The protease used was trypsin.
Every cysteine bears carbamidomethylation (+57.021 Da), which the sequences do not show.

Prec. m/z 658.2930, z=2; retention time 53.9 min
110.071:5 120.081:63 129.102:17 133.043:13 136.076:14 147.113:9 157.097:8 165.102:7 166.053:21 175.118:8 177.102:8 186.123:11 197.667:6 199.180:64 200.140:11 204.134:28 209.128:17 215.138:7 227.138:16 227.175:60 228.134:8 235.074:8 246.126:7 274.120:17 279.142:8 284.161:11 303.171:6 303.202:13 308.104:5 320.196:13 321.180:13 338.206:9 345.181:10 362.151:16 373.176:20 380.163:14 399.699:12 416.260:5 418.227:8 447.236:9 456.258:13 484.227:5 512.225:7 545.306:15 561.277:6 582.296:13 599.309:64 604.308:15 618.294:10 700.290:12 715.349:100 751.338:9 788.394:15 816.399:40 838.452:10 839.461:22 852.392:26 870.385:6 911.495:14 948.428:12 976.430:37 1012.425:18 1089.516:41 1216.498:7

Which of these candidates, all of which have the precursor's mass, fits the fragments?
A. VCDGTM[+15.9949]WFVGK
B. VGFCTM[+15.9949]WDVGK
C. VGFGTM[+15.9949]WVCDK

B, VGFCTM[+15.9949]WDVGK. Matched b and y ion counts: 4 for A, 10 for B and 4 for C.

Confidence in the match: 0.99
Peak identities: Imm-F 120.08 | a2 129.10 | Imm-C(cam) 133.04 | y1 147.11 | b2 157.10 | y2-H2O 186.12 | y2 204.13 | y3 303.20 | y4 418.23 | y5 604.31 | y6 751.34 | y7-CH4SO 788.39 | y7 852.39 | y8-CH4SO 948.43 | y8 1012.43 | y10 1216.50
Another precursor seems to contribute: IIICTPGGGGWGK [z=2] - b2 227.18 | y4 447.24 | y6 561.28 | y7 618.29 | y8 715.35 | y9 816.40 | y10 976.43 | y11 1089.52